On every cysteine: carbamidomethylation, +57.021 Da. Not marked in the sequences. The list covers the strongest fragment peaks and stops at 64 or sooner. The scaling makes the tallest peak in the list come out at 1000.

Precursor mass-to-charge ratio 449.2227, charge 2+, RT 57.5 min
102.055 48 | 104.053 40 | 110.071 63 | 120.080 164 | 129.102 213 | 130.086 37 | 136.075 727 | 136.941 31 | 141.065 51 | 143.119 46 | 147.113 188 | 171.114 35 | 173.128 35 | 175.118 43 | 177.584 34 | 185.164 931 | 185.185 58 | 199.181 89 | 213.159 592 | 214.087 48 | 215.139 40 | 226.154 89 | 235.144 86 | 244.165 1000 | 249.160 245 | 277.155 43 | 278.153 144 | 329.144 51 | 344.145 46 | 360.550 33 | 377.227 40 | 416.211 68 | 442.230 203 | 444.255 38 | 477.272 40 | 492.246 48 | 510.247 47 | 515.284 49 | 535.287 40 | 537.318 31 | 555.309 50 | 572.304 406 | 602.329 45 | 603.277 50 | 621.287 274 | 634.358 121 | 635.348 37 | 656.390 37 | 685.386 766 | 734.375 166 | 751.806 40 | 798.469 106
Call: YLEDVMK
Match confidence: 0.99
PTMs: none
Explained intensity: 29%
Backbone bonds with an ion: 5 of 6
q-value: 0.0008
From protein: Phosphoacetylglucosamine mutase (Pgm3, G3GTC9)
Taxon: Cricetulus griseus
Order not shown by the fragments: D4-V5
Fragment ions:
102.055 48 immonium E | 104.053 40 immonium M | 110.071 63 ? | 120.080 164 ? | 129.102 213 y1-H2O | 130.086 37 y1-NH3 | 136.075 727 immonium Y | 136.941 31 ? | 141.065 51 ? | 143.119 46 ? | 147.113 188 y1 | 171.114 35 ? | 173.128 35 ? | 175.118 43 ? | 177.584 34 ? | 185.164 931 ? | 185.185 58 ? | 199.181 89 ? | 213.159 592 ? | 214.087 48 ? | 215.139 40 ? | 226.154 89 ? | 235.144 86 ? | 244.165 1000 ? | 249.160 245 a2 | 277.155 43 b2 | 278.153 144 y2 | 329.144 51 ? | 344.145 46 internal EDV | 360.550 33 ? | 377.227 40 ? | 416.211 68 ? | 442.230 203 ? | 444.255 38 ? | 477.272 40 ? | 492.246 48 y4 | 510.247 47 ? | 515.284 49 ? | 535.287 40 ? | 537.318 31 ? | 555.309 50 ? | 572.304 406 ? | 602.329 45 ? | 603.277 50 y5-H2O | 621.287 274 y5 | 634.358 121 ? | 635.348 37 ? | 656.390 37 ? | 685.386 766 ? | 734.375 166 y6 | 751.806 40 ? | 798.469 106 ?

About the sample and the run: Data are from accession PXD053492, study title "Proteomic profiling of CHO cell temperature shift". This sample is of Cricetulus griseus origin. Experimental condition: strain: CHO-K1 (monoclonal antibody producing); material: cells; medium: SFM-II; treatment: temperature shift to 31 °C. Protease used: trypsin. Spectra were acquired by HCD fragmentation; the instrument was Orbitrap Eclipse.